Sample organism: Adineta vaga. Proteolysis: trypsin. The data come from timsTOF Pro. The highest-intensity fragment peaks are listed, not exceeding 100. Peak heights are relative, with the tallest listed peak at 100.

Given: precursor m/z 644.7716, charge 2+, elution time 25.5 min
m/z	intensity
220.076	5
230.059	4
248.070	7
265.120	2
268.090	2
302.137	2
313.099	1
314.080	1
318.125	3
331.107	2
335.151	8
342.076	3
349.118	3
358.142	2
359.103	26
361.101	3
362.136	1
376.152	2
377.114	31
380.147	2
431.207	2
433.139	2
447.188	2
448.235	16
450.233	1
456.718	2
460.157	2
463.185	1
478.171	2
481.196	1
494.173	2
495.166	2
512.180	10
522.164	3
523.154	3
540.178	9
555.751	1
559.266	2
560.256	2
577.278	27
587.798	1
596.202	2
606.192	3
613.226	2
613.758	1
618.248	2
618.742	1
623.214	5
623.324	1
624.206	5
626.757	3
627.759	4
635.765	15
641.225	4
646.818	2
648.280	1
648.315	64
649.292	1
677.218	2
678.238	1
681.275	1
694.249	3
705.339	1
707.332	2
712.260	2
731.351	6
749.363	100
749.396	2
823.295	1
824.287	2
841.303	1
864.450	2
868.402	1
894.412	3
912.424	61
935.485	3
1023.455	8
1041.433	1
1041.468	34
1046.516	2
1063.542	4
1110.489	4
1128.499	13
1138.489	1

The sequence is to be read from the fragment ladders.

Taking the precursor at m/z 644.7716 with its charge of 2+, we get a neutral mass of 1287.529 Da.

We read the y series from the C-terminus, starting from water plus a proton (19.018):
y2 335.151: +316.133 = perhaps C(+57.02) + R (order unknown)
y3 448.235: +113.084 = L/I
y4 577.278: +129.043 = E
y5 648.315: +71.037 = A
y6 749.363: +101.048 = T
y7 912.424: +163.061 = Y
y8 1041.468: +129.044 = E
y9 1128.499: +87.031 = S
Step from the last y ion to MH+: 160.04 = C(+57.02)

Starting from a proton (1.007), the b series reads from the N-terminus:
b2 248.070: +247.063 = perhaps C(+57.02) + S (order unknown)
b3 377.114: +129.044 = E
b4 540.178: +163.064 = Y
b5 641.225: +101.047 = T
b6 712.260: +71.035 = A
b7 841.303: +129.043 = E
Delta (MH+ - H2O - last b): 429.22 = unidentified residues

Result: C[Carbamidomethyl]SEYTAEL<316.133>, incomplete where a mass is shown. L is written for L/I.

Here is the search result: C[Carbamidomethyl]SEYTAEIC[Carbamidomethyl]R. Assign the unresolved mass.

C[Carbamidomethyl]R weighs 316.132, for the gap of 316.133.
The whole peptide comes to 1287.522 Da, against 1287.529 measured.

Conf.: high, 99%
Matched peaks: 220.076 -> a2 | 230.059 -> b2-H2O | 248.070 -> b2 | 265.120 -> internal YT | 302.137 -> internal TAE | 318.125 -> y2-NH3 | 335.151 -> y2 | 349.118 -> a3 | 359.103 -> b3-H2O | 362.136 -> internal SEY-H2O | 377.114 -> b3 | 380.147 -> internal SEY | 431.207 -> y3-NH3 | 448.235 -> y3 | 456.718 -> y7++ | 481.196 -> internal SEYT | 512.180 -> a4 | 522.164 -> b4-H2O | 540.178 -> b4 | 555.751 -> y9-H2O++ | 559.266 -> y4-H2O | 560.256 -> y4-NH3 | 577.278 -> y4 | 613.226 -> a5 | 623.214 -> b5-H2O | 635.765 -> p-H2O++ | 641.225 -> b5 | 648.315 -> y5 | 694.249 -> b6-H2O | 712.260 -> b6 | 731.351 -> y6-H2O | 749.363 -> y6 | 823.295 -> b7-H2O | 841.303 -> b7 | 894.412 -> y7-H2O | 912.424 -> y7 | 1023.455 -> y8-H2O | 1041.468 -> y8 | 1110.489 -> y9-H2O | 1128.499 -> y9